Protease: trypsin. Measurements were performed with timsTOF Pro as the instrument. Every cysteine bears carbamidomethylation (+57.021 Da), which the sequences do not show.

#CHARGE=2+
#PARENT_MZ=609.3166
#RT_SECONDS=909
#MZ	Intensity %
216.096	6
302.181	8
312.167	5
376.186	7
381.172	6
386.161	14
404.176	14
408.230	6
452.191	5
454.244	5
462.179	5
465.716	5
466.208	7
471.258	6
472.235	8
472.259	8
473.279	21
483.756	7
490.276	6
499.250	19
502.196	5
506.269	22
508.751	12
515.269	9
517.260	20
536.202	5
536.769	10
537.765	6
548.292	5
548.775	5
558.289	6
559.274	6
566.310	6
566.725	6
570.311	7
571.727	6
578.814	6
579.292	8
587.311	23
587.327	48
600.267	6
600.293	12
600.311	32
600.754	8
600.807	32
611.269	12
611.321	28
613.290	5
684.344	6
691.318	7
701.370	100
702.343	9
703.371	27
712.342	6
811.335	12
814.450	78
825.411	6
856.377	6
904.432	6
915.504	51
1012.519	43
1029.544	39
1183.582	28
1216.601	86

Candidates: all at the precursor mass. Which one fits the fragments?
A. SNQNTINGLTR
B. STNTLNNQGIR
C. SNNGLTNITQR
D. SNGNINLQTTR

Which one? B, STNTLNNQGIR.

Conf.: 0.99
Peak annotations: y6 = 701.370 | y7 = 814.450 | y8 = 915.504 | y5 = 587.327 | y9-NH3 = 1012.519 | y9 = 1029.544 | precursor-NH3^2+ = 600.807 | precursor-H2O^2+ = 600.311 | y9-H2O^2+ = 506.269 | y4 = 473.279 | b5 = 517.260 | b5-H2O = 499.250 | b4-H2O = 386.161 | b4 = 404.176 | y9^2+ = 515.269 | internal TN = 216.096 | y6-NH3 = 684.344 | b8-NH3 = 856.377 | b6-H2O = 613.290